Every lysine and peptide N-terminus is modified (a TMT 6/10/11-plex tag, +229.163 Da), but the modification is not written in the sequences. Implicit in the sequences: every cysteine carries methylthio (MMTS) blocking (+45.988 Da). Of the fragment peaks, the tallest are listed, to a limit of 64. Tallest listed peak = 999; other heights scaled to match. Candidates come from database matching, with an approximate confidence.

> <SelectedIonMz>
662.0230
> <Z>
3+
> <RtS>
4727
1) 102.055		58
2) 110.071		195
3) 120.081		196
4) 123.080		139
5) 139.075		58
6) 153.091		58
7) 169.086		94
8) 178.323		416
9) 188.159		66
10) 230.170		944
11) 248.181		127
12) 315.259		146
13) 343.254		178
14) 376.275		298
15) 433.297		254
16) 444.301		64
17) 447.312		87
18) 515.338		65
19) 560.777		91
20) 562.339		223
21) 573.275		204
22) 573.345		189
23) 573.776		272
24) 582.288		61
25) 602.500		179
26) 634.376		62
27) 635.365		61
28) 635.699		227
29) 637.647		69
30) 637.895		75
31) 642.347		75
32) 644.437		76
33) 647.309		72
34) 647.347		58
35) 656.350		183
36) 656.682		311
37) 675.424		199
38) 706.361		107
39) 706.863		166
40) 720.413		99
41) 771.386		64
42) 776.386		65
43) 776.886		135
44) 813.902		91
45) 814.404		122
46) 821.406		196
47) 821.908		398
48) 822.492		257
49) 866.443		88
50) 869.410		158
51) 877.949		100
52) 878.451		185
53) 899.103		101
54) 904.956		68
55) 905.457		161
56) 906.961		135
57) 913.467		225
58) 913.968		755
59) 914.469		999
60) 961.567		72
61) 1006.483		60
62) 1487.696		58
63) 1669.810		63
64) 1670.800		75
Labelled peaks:
376.275: y1
433.297: y2
562.339: y3
675.424: y4
822.492: y5
706.361: y9^2
821.406: y11^2
343.254: b1
444.301: b2
573.345: b3
720.413: b4
869.410: b5
776.386: b10^2
961.567: y6-NH3
573.275: b7-NH3^2
315.259: a1
656.350: p-NH3^3
102.055: immonium E
110.071: immonium H
120.081: immonium F
230.170: whole tag
573.776: b7-NH3^2 isotope
656.682: p-NH3^3 isotope
706.863: y9^2 isotope
Ranked matches:
1. ITEFCHRFLEGK: 99%
Modified residues: only the fixed ones
Precursor error: -0.2 ppm
Intensity explained: 45%
Backbone bonds with an ion: 10 of 11
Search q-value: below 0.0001
Protein: Protein disulfide-isomerase (P4hb, P09103)
Observed mass: 1983.047 Da

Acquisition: Organism(s): Mus musculus. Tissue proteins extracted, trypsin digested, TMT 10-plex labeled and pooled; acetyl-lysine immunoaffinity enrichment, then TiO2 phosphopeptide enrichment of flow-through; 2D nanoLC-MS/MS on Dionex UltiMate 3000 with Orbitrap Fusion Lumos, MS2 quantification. Sample conditions: strain: C57BL/6J; material: quadriceps muscle; extract: TiO2 phosphopeptide enrichment (acetyl-lysine flow-through); sex: female; mixed groups: young, aged, aged + Corylin, pooled reference. The protease here was trypsin. Data were collected on Orbitrap Fusion Lumos.